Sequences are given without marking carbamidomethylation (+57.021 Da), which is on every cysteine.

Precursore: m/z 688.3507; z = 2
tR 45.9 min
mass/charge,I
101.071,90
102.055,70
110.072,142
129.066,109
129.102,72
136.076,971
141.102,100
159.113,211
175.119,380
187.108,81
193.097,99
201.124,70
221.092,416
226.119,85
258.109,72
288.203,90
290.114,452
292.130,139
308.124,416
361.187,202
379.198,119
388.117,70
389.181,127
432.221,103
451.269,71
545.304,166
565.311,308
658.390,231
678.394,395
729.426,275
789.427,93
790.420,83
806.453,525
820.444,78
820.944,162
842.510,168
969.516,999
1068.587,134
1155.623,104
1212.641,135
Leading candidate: YGSVYQINYLR
Estimated probability: 99%
Not ruled out: none found
Modifications: none; Molecular formula: C64H94N16O18; Calculated mass: 1374.6932 Da; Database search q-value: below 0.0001; Protein match: NADH-quinone oxidoreductase subunit I (nuoI, Q0RRW0); Location: 87-97; Neutral mass: 1374.687 Da
Ion assignments:
101.071  immonium Q
136.076  immonium Y
159.113  internal-SV-CO
175.119  y1
187.108  internal-SV
193.097  a2
221.092  b2
288.203  y2
290.114  b3-H2O
292.130  internal-YQ
308.124  b3
389.181  b4-H2O
451.269  y3
565.311  y4
678.394  y5
789.427  y6-NH3
806.453  y6
969.516  y7
1068.587  y8
1155.623  y9
1212.641  y10
Probably mixed in: GAEEM(ox)LALLQER, 2+, precursor 688.35. Ions: b2 129.066, b3 258.109, y3 432.221, y4 545.304, y5 658.390, y6 729.426, y7 842.510

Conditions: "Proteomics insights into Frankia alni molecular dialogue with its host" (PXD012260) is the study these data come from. Organism of origin: Frankia alni ACN14a. Conditions of this sample: strain: ACN14a. The proteins underwent trypsin digestion. Instrument of acquisition: Q Exactive.